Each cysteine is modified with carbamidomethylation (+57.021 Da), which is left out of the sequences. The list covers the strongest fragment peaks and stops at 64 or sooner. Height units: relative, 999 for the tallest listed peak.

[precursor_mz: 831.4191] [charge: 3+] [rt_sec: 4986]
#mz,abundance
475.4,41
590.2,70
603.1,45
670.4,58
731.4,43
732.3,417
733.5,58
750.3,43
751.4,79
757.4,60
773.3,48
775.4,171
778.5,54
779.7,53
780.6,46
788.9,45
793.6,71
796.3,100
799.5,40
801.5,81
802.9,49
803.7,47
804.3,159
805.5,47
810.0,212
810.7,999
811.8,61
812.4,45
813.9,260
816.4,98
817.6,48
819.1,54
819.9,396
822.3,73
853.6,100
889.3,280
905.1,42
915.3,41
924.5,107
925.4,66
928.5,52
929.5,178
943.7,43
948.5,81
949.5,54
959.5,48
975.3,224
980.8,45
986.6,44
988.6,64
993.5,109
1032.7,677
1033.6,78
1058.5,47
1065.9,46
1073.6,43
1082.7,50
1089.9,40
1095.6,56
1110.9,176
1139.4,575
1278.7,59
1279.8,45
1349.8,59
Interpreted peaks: no ion series assigned
Candidate: no confident match

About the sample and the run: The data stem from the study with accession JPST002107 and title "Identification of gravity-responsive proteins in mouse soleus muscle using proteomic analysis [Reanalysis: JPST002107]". Sample species: Mus musculus. The protein sample was treated with trypsin for digestion. Instrument used: LTQ Orbitrap Elite. Fragmentation used: CID. Expect fragment mass errors of up to 0.5 m/z.